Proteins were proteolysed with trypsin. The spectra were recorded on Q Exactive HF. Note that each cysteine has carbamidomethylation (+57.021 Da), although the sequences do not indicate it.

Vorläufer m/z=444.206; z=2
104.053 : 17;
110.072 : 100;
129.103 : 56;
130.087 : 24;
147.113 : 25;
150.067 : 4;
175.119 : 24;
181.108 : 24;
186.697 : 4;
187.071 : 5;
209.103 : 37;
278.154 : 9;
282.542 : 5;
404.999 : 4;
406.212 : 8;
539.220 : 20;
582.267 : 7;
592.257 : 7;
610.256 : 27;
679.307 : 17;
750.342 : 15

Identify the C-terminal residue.
Lysine (K)

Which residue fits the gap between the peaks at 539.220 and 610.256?
The gap comes to 71.036. The residue that fits is alanine (A), residue mass 71.037.

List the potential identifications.
HASGEGAMK (confidence 99%)

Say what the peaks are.
147.11 = y1; 278.15 = y2; 406.21 = y4; 679.31 = y7; 750.34 = y8; 209.10 = b2; 539.22 = b6; 610.26 = b7; 129.10 = y1-H2O; 130.09 = y1-NH3; 181.11 = a2; 187.07 = internal GE; 104.05 = imm(M); 110.07 = imm(H)

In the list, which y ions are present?
y1, y2, y4, y7 and y8.